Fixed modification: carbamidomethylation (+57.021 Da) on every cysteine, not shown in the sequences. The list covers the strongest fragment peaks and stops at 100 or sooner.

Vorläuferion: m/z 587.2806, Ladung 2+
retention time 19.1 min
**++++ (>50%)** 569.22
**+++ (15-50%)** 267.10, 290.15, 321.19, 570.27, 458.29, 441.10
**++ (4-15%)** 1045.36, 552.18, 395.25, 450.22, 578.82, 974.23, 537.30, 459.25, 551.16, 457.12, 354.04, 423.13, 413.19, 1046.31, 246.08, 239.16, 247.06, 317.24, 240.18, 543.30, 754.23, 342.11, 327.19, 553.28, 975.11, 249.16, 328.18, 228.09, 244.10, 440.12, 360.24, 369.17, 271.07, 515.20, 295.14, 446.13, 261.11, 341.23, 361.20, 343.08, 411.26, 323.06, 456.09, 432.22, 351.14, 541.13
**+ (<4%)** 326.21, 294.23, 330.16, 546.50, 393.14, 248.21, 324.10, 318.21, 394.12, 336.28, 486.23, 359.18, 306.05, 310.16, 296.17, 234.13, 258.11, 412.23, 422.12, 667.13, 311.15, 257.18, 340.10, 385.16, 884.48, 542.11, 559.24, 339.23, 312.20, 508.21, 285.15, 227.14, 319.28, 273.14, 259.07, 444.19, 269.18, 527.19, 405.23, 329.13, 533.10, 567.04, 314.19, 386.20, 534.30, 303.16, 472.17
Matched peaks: y2 +DR = 290.15; y3 +D = 405.23; y6 +SYV = 754.23; y8 +GY = 974.23; y9 +A = 1045.36; b3 +KAG = 257.18; b8 = 884.48; y7-H2O^2+ = 450.22; b3-H2O = 239.16; y8 13C = 975.11; y9 13C = 1046.31
Assignment: KAGYSYVDDR
Certainty: firm, 99%
Close rivals: none close
Modifications: none; Monoisotopic mass: 1172.5462 Da; Error: +0.4 ppm; Explained intensity: 13%; Cleavages seen: 6 of 9; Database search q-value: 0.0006; Protein: Alkaline phosphatase 3 (phoB, P19405); Protein's organism: Bacillus subtilis

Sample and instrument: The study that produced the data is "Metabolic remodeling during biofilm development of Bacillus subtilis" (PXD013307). Material from Bacillus subtilis subsp. subtilis NCIB 3610 = ATCC 6051 = DSM 10 was analysed. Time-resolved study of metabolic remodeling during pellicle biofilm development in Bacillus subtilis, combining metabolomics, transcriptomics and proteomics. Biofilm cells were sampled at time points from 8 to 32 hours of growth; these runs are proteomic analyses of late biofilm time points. Sample conditions: strain: NCIB 3610; material: pellicle biofilm cells; time: 32 h. Peptides were produced with trypsin as the protease. Fragmentation | HCD. Fragment m/z values are accurate only to about 0.5.